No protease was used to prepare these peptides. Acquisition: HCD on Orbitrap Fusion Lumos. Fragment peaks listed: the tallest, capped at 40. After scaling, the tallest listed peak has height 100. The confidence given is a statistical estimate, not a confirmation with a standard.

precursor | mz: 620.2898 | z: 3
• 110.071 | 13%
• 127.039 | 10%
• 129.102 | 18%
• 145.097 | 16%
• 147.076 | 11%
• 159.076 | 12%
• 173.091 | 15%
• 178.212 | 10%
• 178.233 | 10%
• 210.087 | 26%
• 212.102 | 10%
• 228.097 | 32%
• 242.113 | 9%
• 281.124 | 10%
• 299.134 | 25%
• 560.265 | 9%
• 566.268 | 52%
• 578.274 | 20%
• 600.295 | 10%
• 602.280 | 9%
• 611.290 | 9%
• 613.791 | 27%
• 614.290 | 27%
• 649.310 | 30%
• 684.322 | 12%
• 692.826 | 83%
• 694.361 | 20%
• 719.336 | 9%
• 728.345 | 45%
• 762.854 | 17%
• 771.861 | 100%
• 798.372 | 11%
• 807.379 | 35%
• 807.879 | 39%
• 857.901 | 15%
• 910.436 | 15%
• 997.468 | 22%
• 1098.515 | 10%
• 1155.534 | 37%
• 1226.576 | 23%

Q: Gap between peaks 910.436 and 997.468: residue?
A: The observed gap, 87.032, agrees with the residue mass of serine (S), 87.032.

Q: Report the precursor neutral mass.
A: It is 1857.848 Da, since (m/z − 1.00728) × 3 gives that value.

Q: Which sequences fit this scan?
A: GSTASASAAGTSTDKNRNY, probability 99%

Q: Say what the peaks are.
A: y15++ = 771.86, y13++ = 692.83, y4 = 566.27, y14++ = 728.35, y16++ M+1 = 807.88, y10 = 1155.53, y16++ = 807.38, b3-H2O = 228.10, y12++ = 649.31, precursor-H2O+++ = 614.29, y11++ = 613.79, b4-H2O = 299.13, y11 = 1226.58, y8 = 997.47, y10++ = 578.27, y5 = 694.36, y15-H2O++ = 762.85, int(TA-CO) = 145.10, y17++ = 857.90, int(TA) = 173.09, y7 = 910.44, int(AS) = 159.08, y16-H2O++ = 798.37, y9 = 1098.52, y14-H2O++ = 719.34